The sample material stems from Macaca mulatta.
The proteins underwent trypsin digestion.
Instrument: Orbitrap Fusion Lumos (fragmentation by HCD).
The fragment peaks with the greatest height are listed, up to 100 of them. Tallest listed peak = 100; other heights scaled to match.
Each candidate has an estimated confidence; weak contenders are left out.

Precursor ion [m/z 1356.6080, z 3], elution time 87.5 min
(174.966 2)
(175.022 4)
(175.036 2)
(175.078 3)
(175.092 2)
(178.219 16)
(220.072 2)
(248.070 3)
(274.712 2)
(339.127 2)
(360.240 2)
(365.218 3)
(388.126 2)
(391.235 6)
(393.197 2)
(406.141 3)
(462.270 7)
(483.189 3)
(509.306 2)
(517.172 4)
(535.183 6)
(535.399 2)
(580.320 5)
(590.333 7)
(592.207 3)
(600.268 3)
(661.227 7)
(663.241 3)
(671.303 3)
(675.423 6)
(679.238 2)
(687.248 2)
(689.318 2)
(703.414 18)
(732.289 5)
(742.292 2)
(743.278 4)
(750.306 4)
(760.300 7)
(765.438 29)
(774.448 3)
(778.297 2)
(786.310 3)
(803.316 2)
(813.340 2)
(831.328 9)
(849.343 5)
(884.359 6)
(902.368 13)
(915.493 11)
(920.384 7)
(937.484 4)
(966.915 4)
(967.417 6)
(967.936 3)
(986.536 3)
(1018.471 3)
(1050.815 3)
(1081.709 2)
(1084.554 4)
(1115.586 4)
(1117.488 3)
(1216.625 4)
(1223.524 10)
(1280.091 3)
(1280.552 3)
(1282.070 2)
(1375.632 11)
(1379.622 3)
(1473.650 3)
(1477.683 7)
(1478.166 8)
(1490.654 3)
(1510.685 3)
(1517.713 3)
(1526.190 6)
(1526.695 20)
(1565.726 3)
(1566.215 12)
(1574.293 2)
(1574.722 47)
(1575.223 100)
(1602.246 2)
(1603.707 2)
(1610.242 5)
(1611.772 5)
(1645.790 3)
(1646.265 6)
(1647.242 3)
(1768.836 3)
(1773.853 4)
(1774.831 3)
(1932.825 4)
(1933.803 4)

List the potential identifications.
C[+57.0215]SGTEGSVAAPPPVAQLPDAETPSEEDC[+57.0215]MFGN[+0.9840]GKGYRGK
ID confidence: 98%
Close rivals: none close

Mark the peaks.
a2 220.072
b2 248.070
y3 360.240
internal-PPVA 365.218
b4-H2O 388.126
internal-PPPV 391.235
b4 406.141
internal-PPPVA 462.270
internal-PVAQL 509.306
b5-H2O 517.172
b5 535.183
y5 580.320
internal-PPPVAQ 590.333
b6 592.207
b7-H2O 661.227
b7 679.238
a8 750.306
b8-H2O 760.300
y7 765.438
b8 778.297
b9-H2O 831.328
b9 849.343
b10-H2O 902.368
b10 920.384
y9 937.484
y17(2+) 966.915
y17(2+) M+1 967.417
y10 1084.554
y20(2+) 1117.488
y22(2+) 1223.524
y12 1375.632
y25(2+) 1379.622
y27(2+) 1477.683
y13 1490.654
y28(2+) 1526.190
y28(2+) M+1 1526.695
y29-H2O(2+) 1565.726
y29-NH3(2+) 1566.215
y29(2+) 1574.722
y29(2+) M+1 1575.223
y30(2+) 1610.242
y17 1932.825

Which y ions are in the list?
y3, y5, y7, y9, y10, y12, y13, y17, y20, y22, y25, y27, y28, y29 and y30.

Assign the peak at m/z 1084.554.
m/z 1084.554 corresponds to y10, i.e. the last 10 residues (FGNGKGYRGK), charge 1+.

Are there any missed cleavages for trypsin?
The enzyme failed to cut after K34 and R37, giving a count of 2.